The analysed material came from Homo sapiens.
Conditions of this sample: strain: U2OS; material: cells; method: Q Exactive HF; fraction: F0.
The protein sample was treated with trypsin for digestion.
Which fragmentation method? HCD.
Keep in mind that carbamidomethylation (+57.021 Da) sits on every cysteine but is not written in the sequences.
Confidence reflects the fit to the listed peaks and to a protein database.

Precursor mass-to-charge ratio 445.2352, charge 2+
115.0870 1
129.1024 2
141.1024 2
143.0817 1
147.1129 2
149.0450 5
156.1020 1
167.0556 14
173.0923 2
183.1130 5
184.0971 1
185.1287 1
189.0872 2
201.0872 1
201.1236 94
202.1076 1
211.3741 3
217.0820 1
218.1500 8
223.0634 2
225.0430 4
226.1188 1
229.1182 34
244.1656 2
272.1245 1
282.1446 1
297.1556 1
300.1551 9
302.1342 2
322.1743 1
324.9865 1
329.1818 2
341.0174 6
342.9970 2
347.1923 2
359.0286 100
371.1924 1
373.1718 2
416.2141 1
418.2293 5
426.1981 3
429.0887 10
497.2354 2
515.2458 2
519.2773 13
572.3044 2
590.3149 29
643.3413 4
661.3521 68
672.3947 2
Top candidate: DLAATAEAK (confident)
Modified residues: none
Molecular formula: C37H64N10O15
Calculated mass: 888.4553 Da
Explained intensity: 62%
Protein match: Protein FAM161B (FAM161B, Q96MY7)
Residues: 276-284
Measured neutral mass: 888.456 Da
Peak annotations:
ion	m/z
internal AA-CO	115.0870
y1-H2O	129.1024
internal AA	143.0817
y1	147.1129
internal AT	173.0923
internal LA	185.1287
internal AE	201.0872
a2	201.1236
y2	218.1500
b2	229.1182
internal AEA	272.1245
b3-H2O	282.1446
b3	300.1551
internal TAE	302.1342
y7-H2O++	322.1743
y3-H2O	329.1818
y3	347.1923
b4	371.1924
internal ATAE	373.1718
y4	418.2293
y5	519.2773
y6-H2O	572.3044
y6	590.3149
y7-H2O	643.3413
y7	661.3521